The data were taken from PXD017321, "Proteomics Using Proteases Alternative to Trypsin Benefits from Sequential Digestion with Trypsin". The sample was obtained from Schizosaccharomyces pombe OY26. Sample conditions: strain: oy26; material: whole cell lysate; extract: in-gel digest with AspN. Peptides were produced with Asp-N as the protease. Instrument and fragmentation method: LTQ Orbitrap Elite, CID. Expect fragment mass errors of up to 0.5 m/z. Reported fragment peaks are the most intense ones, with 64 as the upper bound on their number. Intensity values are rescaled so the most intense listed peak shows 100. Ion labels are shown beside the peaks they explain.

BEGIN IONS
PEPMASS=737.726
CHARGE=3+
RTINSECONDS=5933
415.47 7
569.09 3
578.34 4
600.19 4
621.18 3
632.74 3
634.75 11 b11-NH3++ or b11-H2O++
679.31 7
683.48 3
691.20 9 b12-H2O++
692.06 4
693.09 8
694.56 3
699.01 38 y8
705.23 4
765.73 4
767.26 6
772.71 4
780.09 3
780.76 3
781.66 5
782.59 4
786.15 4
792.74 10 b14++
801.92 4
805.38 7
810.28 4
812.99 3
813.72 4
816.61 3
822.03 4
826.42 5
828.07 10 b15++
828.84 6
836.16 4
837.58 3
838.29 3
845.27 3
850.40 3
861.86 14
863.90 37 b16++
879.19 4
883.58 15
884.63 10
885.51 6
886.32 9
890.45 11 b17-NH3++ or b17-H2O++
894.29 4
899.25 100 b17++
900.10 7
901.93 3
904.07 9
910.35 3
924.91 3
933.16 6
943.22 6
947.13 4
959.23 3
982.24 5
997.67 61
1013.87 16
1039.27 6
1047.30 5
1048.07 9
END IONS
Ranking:
* DEVEFSHLSKLNLAAAAPVTV (0.90)
Modified residues: none
Formula: C99H159N25O32
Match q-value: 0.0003
Protein match: Eukaryotic translation initiation factor 3 subunit D (moe1, O94236)
Taxon: Schizosaccharomyces pombe
Observed mass: 2210.156 Da
Stretches of unproven order: D1-L13, P18-V21